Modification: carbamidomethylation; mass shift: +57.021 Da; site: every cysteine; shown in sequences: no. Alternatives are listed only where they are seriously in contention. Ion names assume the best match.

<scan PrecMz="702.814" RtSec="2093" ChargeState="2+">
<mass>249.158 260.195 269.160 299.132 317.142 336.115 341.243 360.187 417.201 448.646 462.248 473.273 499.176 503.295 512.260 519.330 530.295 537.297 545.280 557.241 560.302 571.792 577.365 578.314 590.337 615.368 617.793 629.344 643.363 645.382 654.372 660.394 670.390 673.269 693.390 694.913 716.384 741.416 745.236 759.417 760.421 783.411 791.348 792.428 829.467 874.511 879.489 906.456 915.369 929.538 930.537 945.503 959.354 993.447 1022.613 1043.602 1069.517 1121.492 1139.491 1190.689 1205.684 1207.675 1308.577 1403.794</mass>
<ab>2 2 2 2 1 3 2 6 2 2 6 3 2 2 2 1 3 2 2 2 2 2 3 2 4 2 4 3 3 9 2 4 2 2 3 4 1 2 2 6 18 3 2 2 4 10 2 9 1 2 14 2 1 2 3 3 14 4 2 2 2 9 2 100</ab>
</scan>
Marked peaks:
1069.517: y9
906.456: y8
462.248: y4
660.394: y6
643.363: y6-NH3
336.115: b3
499.176: b4
745.236: b6
260.195: y2
Top hit: DGYYDMVVSDLK
Posterior probability: 90%
Mods: none; Molecular formula: C62H93N13O22S; Calculated monoisotopic mass: 1403.6279 Da; Share of listed intensity explained: 14%; Bonds covered: 5 of 11; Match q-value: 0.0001; Source protein: GH16 domain-containing protein (PDIGIT_LOCUS15720, A0A9W4UXG4); Position in protein: 365-376; Taxon: Periconia digitata; Neutral mass: 1403.613 Da; Residues whose order the peaks leave open: D1-Y3, D5-M6, S9-D10, L11-K12

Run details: The sample analysed here came from Periconia digitata. The sample: strain: Y3 (CNCM I-4278); material: mycelium. Proteolytic enzyme: trypsin. Instrument used: timsTOF Pro.